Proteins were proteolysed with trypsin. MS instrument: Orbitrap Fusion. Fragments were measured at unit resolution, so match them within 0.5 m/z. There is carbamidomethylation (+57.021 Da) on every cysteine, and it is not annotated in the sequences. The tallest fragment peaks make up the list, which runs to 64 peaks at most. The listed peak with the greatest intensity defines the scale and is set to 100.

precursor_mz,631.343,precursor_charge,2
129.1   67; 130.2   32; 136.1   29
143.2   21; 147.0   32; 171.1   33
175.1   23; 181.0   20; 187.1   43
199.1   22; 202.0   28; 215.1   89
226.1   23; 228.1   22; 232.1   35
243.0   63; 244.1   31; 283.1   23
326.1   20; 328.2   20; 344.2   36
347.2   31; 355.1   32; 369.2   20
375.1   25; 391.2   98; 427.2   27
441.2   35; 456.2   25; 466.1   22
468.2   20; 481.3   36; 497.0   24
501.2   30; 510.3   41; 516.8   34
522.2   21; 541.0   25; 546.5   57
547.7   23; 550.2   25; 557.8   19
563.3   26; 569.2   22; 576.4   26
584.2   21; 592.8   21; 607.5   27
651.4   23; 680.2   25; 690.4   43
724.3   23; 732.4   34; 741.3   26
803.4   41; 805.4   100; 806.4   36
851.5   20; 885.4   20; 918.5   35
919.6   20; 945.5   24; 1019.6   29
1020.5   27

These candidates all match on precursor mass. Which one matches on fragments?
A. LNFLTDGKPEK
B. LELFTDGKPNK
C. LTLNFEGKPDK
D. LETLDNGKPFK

The peptide is LETLDNGKPFK (D). Totals of matched b and y ions: 4 for A, 5 for B, 5 for C and 10 for D.

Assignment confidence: 99%
Fragment annotation:
y1 147.0
y3 391.2
y5 576.4
y6 690.4
y7 805.4
y8 918.5
y9 1019.6
y9²⁺ 510.3
b2 243.0
b3 344.2
y1-H2O 129.1
a2 215.1
y4-H2O or y9-H2O²⁺ 501.2
y7 isotope 806.4
y8 isotope 919.6